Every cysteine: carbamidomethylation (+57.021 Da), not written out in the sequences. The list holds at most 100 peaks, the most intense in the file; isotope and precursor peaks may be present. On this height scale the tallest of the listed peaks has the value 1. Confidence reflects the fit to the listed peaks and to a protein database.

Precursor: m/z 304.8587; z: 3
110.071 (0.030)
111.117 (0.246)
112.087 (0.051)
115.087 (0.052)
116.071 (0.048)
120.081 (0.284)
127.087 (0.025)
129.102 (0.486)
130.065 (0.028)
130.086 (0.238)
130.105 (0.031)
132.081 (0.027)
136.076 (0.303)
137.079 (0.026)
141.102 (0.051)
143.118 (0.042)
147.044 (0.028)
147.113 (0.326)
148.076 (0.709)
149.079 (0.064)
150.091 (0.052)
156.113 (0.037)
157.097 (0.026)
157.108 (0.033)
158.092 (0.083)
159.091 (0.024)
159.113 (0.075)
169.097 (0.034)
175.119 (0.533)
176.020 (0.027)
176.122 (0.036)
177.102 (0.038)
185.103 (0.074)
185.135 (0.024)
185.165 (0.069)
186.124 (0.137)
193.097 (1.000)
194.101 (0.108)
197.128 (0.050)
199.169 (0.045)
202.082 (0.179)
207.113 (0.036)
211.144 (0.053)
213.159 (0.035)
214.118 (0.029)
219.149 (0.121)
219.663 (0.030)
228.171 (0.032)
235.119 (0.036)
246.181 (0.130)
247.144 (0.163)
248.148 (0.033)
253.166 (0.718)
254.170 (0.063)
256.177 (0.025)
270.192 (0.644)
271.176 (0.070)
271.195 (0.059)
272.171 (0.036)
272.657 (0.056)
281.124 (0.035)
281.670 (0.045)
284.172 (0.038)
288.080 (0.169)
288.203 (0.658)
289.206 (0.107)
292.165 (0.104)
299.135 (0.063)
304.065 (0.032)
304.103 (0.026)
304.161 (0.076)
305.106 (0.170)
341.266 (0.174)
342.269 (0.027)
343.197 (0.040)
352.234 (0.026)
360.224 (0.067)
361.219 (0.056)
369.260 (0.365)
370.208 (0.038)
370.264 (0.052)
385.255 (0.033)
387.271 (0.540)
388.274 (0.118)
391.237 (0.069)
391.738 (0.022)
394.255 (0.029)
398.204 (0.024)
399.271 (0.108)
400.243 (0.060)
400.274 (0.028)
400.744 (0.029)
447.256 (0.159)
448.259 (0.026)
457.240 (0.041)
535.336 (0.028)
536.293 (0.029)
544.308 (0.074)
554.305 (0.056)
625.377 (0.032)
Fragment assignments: 147.113: y1 +K; 246.181: y2 +V; 360.224: y3 +N; 447.256: y4 +S; 544.308: y5 +P; 272.657: y5++; 400.243: y7++ +RV; 270.192: b2 +IR; 369.260: b3 +V; 185.135: b3++; 129.102: y1-H2O; 130.086: y1-NH3; 228.171: y2-H2O; 343.197: y3-NH3; 391.237: y7-H2O++; 253.166: b2-NH3; 127.087: b2-NH3++; 352.234: b3-NH3; 535.336: b5-H2O; 341.266: a3; 281.124: internal-PSN-H2O; 299.135: internal-PSN; 398.204: internal-VPSN; 112.087: immonium R-NH3; 130.105: y1-H2O iso1; 254.170: b2-NH3 iso1; 271.195: b2 iso1; 342.269: a3 iso1; 370.264: b3 iso1; 391.738: y7-H2O++ iso1; 400.744: y7++ iso1; 448.259: y4 iso1
Leading candidate: IRVPSNVK - near certain, 99%
Modified residues: none | Elemental formula: C40H73N13O11 | Bonds covered: 7 of 7 | Observed mass: 911.554 Da

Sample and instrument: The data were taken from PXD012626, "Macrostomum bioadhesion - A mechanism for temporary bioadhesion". The sample is from Macrostomum lignano. The sample: strain: DV1; material: adhesive footprints. Proteins were digested with trypsin. Mass spectrometer Q Exactive, fragmentation HCD.